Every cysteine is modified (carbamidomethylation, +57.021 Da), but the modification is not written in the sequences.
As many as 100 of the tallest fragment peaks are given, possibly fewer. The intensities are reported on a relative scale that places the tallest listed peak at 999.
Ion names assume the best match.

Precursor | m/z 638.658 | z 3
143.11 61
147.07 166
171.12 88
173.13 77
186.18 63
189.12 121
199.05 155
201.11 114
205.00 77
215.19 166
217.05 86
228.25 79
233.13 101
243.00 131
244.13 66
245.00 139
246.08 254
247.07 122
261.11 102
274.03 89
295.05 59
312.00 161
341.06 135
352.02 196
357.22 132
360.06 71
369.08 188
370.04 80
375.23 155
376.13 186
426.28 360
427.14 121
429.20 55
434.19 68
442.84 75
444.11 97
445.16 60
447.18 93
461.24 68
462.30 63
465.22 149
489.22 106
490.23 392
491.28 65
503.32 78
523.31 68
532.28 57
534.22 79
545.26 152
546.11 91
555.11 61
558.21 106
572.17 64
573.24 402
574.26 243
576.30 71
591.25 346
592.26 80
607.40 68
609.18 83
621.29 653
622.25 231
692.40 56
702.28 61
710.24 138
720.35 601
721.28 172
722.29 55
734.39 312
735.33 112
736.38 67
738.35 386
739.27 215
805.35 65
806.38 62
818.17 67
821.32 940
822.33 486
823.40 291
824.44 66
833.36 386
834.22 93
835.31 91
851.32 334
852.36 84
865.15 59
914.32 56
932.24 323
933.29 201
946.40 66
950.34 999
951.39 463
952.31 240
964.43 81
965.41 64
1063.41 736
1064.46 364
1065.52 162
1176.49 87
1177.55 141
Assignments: y8 = 950.34 | y7 = 821.32 | y9 = 1063.41 | y5 = 621.29 | b7-H2O = 720.35 | y7 13C = 822.33 | y8 13C = 951.39 | b6-H2O = 573.24 | y4 = 490.23 | b7 = 738.35 | y9 13C = 1064.46 | b8++ = 426.28 | b6 = 591.25 | b8 = 851.32 | y6 = 734.39 | y2 or a3 = 246.08 | y5 13C = 622.25 | b7 13C = 739.27 | b4-H2O = 369.08 | b7-H2O 13C = 721.28 | y1 = 147.07 | y3 = 375.23 | b2-H2O = 199.05 | y3-H2O = 357.22 | a2 = 189.12 | y6 13C = 735.33 | b5 = 444.11 | b3 = 274.03 | y10 = 1176.49 | b2 = 217.05 | b8 13C = 852.36 | b9 = 964.43 | b6 13C = 592.26 | b9-H2O = 946.40 | y4 13C = 491.28 | y9++ = 532.28
Candidates, best first:
1) ESGLGFFIIESLMDEVK (99%)
PTMs: none; Formula: C87H136N18O28S; Monoisotopic mass: 1912.9492 Da; Matched intensity: 60%; Bond coverage: 13 of 16; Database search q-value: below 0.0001; From protein: Anti-sigma B factor (HMPREF0389_01179, D6GSU2); Measured neutral mass: 1912.952 Da; Order not shown by the fragments: E1-S2, L4-G5, E15-V16

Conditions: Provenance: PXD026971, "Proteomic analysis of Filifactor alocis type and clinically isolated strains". Source organism: Filifactor alocis. Experimental condition: material: cells; medium: fastidious anaerobe agar; time: 3 days; extract: tryptic digest (PreOmics iST). Digestion of the proteins employed trypsin. Instrument = Orbitrap Fusion; fragmentation = HCD. MS2 resolution: low (0.5 m/z tolerance).